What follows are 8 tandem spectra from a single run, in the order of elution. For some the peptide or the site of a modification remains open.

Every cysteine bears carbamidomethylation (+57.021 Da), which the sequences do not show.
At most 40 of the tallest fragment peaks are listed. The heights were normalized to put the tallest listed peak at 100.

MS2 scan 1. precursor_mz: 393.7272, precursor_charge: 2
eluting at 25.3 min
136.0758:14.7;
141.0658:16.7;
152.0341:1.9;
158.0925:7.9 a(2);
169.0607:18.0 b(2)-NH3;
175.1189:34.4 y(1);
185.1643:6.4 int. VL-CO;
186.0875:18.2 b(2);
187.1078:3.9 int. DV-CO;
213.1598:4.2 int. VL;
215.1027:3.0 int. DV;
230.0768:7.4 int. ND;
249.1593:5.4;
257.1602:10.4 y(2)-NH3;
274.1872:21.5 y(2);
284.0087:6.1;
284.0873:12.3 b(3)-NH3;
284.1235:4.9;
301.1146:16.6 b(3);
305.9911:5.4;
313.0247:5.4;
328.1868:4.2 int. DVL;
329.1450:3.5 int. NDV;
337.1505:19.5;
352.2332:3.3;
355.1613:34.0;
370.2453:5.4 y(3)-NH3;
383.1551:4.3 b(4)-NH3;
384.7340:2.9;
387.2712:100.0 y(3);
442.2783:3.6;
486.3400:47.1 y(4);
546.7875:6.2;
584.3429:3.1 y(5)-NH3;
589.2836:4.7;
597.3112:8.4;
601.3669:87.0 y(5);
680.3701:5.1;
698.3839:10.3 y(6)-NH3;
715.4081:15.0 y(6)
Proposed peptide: ANDVLVR (confident, 99%)
Formula: C33H59N11O11
Protein match: Vitamin K-dependent protein Z (PROZ, P22891)
Location: 31-37
Taxon: Homo sapiens

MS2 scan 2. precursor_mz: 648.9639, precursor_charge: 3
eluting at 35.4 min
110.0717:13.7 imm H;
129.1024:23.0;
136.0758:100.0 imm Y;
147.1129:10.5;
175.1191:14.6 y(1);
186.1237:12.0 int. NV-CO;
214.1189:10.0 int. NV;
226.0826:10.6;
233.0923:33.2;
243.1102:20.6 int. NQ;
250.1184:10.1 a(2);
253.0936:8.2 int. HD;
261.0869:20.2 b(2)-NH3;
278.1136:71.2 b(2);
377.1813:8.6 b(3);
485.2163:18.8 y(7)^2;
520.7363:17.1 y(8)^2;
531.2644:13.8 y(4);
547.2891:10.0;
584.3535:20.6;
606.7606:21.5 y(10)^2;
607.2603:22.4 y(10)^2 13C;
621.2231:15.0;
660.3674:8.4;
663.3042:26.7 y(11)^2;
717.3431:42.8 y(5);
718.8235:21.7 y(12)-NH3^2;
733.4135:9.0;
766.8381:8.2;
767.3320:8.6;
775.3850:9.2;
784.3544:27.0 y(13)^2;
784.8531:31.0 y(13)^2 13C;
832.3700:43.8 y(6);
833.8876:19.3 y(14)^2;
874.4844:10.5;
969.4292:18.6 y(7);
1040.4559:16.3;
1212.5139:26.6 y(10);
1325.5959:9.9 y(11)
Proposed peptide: YNVNQLGDAHDWNQNR isolated at M+1 (fairly confident, 90%)
Formula: C82H118N28O28
Protein match: NEDD4-binding protein 2-like 2 (N4BP2L2, Q92802)
Location: 446-461
Taxon: Homo sapiens

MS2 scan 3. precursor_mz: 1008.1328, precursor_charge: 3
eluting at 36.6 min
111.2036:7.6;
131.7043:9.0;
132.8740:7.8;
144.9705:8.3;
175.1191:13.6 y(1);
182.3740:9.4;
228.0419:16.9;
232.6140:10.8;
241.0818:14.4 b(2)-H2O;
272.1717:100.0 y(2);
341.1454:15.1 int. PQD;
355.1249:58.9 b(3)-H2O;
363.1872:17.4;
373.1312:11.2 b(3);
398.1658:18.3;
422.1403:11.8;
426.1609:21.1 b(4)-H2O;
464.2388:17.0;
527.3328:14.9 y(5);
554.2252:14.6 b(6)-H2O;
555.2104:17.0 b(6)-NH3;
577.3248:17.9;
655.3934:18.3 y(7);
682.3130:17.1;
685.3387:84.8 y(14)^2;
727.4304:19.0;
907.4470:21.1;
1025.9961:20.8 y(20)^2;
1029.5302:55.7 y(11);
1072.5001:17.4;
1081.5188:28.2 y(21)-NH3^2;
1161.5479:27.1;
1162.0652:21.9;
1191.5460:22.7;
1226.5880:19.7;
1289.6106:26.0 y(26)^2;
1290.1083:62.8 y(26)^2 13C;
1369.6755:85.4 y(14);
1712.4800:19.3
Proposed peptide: EENAGAEAAQSLSHEQPQDSSEAGAAALPR isolated at M+1 (fairly confident, 85%); alternatively none of these (doubtful, 15%)
Formula: C122H193N39O51
Protein match: Protein TASOR (TASOR, Q9UK61)
Location: 58-87
Taxon: Homo sapiens

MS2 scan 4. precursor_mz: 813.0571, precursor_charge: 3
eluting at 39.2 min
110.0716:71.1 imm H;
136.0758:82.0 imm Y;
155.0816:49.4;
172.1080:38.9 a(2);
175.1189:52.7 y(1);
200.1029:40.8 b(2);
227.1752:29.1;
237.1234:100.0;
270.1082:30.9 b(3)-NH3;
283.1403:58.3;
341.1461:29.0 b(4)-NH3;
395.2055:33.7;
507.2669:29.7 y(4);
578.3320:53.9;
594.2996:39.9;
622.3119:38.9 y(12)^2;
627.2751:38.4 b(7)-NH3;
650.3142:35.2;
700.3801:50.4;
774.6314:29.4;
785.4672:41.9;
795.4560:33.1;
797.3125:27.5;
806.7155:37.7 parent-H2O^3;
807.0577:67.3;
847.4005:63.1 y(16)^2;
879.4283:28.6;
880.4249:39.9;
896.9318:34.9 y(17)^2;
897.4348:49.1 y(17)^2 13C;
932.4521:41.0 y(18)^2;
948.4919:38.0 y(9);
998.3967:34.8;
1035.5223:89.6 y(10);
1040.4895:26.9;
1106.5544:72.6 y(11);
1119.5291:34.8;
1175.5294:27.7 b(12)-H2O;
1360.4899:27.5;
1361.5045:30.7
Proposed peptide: QASASQAVGETYHASGAELAGFQR isolated at M+1 (fairly confident, 85%); alternatively QASASQ(+0.98)AVGETYHASGAELAGFQR (doubtful, 5%)
Deamidation and a 13C precursor both add about 1 Da.
Formula: C103H158N32O37
Protein match: Sterol regulatory element-binding protein 2 (SREBF2, Q12772)
Location: 990-1013
Taxon: Homo sapiens

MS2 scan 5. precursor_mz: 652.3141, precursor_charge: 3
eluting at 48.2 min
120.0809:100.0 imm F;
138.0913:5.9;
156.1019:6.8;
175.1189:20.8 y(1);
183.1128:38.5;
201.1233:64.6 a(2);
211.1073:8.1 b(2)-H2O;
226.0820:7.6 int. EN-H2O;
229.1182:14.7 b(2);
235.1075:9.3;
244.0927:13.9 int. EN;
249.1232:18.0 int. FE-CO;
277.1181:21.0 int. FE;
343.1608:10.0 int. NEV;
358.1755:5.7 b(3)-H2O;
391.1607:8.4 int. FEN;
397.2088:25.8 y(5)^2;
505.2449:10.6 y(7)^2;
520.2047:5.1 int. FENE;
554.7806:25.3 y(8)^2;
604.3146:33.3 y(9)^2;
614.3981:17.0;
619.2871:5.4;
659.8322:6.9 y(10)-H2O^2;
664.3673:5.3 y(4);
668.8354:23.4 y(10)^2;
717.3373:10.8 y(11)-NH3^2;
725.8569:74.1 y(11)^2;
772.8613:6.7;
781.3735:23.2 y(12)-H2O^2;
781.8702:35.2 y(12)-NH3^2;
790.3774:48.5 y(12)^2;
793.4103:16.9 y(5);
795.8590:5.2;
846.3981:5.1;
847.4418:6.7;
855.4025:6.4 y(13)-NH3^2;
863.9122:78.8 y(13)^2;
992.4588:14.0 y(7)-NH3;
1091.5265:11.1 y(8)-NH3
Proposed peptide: EVFENEVVTDEFWRR (confident, 99%)
Formula: C88H127N23O28
Protein match: Vitamin K-dependent protein Z (PROZ, P22891)
Location: 70-84
Taxon: Homo sapiens

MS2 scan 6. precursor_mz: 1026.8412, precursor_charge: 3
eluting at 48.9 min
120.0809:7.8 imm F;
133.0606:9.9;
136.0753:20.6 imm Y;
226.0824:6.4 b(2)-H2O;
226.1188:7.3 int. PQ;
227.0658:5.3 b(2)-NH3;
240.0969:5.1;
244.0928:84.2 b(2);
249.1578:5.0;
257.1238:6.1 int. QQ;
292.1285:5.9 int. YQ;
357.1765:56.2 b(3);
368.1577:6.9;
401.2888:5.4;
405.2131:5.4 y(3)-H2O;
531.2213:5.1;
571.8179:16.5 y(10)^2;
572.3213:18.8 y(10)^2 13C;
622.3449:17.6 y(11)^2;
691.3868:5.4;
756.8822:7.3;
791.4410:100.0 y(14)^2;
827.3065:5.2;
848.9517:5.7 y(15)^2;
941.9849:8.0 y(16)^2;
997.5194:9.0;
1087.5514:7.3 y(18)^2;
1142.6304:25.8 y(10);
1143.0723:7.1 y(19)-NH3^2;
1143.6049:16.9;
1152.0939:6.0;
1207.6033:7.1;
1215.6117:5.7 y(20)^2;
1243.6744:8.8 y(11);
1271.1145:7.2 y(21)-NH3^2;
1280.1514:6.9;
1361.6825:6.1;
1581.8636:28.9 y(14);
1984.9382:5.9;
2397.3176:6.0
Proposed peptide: DQLYQQQYQWDPQLTPARPQGLFEK isolated at M+1 (tentative, 45%); alternatively DQLYQ(+0.98)QQYQWDPQLTPARPQGLFEK (doubtful, 35%); alternatively DQLYQQQ(+0.98)YQWDPQLTPARPQGLFEK (doubtful, 5%); alternatively none of these (doubtful, 15%)
Protein match: Protein FAM83H (FAM83H, Q6ZRV2)
Location: 451-475
Taxon: Homo sapiens

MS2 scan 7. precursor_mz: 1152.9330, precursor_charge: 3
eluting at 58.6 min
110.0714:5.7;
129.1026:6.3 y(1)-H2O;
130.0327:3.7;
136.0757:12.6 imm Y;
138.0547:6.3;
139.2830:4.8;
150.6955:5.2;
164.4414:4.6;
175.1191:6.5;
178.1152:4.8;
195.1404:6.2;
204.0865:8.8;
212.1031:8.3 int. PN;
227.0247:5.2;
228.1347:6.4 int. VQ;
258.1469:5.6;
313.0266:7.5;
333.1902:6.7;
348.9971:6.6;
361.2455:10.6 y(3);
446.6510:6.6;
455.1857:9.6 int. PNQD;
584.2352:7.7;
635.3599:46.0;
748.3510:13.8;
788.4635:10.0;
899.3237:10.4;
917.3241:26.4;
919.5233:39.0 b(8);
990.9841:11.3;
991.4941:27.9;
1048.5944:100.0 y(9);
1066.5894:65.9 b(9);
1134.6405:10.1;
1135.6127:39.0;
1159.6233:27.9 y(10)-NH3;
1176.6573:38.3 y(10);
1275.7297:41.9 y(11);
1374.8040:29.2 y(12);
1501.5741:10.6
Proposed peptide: KLVQTYSVFPNQDEMSDVVVQPYNSLLTLK isolated at M+1 (tentative, 60%); alternatively none of these (tentative, 40%)

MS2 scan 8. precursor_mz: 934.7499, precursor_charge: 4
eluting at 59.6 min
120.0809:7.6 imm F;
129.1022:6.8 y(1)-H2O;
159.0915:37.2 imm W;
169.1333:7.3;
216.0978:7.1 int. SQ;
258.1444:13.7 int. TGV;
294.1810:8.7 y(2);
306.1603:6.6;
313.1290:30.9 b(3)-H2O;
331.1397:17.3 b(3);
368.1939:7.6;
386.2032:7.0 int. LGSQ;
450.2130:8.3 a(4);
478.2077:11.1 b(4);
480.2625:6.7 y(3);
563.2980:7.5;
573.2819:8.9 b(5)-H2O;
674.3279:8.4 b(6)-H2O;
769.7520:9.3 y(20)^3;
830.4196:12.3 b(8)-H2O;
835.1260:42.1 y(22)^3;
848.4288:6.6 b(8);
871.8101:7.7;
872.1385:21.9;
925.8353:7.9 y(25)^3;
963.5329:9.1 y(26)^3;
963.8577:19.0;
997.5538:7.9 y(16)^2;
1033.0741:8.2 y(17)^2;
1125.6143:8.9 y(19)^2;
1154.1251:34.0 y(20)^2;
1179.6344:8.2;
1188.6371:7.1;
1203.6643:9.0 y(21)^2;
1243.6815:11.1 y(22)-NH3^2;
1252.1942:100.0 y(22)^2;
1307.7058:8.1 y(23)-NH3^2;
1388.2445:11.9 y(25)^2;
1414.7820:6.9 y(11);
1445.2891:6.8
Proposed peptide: GSWFLTGVLGSQPVGGQAHMVLVTKVSRYSLWFK (fairly confident, 90%)
Formula: C175H267N45O44S
Protein match: Vitamin K-dependent protein Z (PROZ, P22891)
Location: 363-396
Taxon: Homo sapiens

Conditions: Biological source: Homo sapiens. Protease for the digest: trypsin. The technique used to fragment the peptides was HCD.